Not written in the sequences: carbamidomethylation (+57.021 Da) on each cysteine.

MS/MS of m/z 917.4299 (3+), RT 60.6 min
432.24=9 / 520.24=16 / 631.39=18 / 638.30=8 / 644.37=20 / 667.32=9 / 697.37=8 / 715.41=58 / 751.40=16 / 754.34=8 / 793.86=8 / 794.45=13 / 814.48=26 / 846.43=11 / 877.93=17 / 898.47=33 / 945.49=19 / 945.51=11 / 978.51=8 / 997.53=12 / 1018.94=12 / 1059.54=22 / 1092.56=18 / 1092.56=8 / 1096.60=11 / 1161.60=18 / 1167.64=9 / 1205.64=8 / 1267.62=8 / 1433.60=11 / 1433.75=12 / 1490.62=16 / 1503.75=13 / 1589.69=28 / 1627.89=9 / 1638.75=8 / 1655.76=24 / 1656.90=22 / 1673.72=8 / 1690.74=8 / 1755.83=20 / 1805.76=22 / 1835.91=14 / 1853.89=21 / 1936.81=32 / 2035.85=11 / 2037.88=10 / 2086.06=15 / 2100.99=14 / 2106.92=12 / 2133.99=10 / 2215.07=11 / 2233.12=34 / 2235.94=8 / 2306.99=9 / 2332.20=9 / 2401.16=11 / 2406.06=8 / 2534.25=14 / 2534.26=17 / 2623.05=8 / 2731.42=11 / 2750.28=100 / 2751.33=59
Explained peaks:
- y6, 644.37
- y7, 715.41
- y8, 814.48
- y9, 945.51
- y11, 1161.60
- y15, 1503.75
- y21, 2215.07
- y22, 2401.16
- b12, 1433.60
- b13, 1490.62
- b14, 1589.69
- b15, 1690.74
- b16, 1805.76
- b17, 1936.81
- b18, 2035.85
- b19, 2106.92
- b20, 2235.94
- b21, 2306.99
- b22, 2406.06
- prec, 2750.28
Leading candidate: YGEWLGCHMIGEGVTDMVAEAVVAR, 99%
Mass error: +0.6 ppm

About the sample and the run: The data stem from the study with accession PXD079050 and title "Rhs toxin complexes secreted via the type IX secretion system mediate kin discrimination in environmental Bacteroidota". Organism of origin: Chryseobacterium nematophagum. Conditions of this sample: material: culture supernatant (secreted proteins); genotype: wild type; time: overnight culture; extract: TCA precipitation. Peptides were generated by digestion with trypsin. What were the spectra measured on? timsTOF HT.